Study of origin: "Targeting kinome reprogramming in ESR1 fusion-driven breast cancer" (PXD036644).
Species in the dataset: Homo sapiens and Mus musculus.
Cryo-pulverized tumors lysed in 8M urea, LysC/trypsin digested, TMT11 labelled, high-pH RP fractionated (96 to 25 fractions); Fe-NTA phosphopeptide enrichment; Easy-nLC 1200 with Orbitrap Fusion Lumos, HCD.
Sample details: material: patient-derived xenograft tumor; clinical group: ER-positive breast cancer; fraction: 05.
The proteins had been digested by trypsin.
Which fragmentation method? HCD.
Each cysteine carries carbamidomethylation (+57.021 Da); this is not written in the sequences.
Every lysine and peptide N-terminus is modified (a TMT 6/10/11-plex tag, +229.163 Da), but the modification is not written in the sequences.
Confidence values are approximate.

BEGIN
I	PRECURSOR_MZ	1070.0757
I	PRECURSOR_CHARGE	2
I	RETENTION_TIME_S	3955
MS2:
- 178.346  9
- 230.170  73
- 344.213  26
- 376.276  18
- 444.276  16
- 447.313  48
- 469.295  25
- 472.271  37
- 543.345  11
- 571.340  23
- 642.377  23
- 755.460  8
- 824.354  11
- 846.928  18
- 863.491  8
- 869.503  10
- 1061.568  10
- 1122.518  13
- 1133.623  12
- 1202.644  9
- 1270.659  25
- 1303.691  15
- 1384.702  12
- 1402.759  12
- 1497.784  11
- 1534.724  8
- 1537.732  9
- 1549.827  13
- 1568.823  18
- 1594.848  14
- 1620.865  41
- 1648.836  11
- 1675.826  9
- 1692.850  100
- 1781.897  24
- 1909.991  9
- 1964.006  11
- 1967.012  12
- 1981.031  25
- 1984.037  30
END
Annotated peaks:
- b13, 1692.850
- tag ion, 230.170
- y2, 447.313
- b2, 472.271
- b1, 344.213
- y9, 1270.659
- b4, 642.377
- b3, 571.340
- y1, 376.276
- y12, 1568.823
- a2, 444.276
- y10, 1384.702
- a3, 543.345
- y11, 1497.784
- parent-17^2, 1061.568
- b6, 869.503
- b13-17, 1675.826
- b5, 755.460
Candidate peptides:
1) NQVALNPQNTVFDAK plus a sodium ion in place of a proton (+21.982 Da), site not determined (0.90)
Observed mass: 2138.137 Da